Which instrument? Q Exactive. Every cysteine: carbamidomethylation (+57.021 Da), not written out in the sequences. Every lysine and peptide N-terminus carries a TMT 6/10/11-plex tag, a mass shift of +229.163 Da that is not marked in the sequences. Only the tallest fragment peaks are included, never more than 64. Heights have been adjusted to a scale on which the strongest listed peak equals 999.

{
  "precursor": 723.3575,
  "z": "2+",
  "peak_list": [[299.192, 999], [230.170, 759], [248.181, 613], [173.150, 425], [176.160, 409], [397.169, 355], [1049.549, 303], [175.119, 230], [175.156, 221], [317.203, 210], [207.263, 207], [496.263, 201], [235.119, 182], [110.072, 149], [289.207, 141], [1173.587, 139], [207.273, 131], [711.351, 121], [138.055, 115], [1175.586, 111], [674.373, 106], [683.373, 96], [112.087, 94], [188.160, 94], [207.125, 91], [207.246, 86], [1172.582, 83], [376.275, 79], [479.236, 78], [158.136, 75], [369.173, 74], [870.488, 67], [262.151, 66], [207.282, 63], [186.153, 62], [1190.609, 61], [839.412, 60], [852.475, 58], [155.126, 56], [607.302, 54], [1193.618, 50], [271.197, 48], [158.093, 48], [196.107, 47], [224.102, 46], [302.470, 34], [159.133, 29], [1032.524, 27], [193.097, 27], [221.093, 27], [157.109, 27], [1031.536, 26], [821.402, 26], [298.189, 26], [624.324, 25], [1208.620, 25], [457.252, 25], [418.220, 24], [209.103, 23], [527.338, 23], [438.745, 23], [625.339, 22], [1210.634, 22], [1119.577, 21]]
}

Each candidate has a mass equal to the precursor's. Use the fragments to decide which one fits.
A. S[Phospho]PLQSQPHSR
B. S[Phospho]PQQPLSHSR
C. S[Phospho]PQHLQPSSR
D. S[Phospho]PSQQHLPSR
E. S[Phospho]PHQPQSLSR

Answer A: S[Phospho]PLQSQPHSR. Matched b and y ions per candidate: 9 for A, 4 for B, 4 for C, 4 for D and 4 for E.

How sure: 99%
What each peak is:
110.072: imm. H
112.087: imm. R-NH3
157.109: y1-H2O
158.093: y1-NH3
175.119: y1
230.170: tag ion
262.151: y2
369.173: a1
397.169: b1
479.236: y4-NH3
496.263: y4
607.302: b3
624.324: y5
674.373: p-H3PO4++
711.351: y6
821.402: y7-H2O
839.412: y7
852.475: b6-H3PO4
1031.536: y9-H2O
1032.524: y9-NH3
1049.549: y9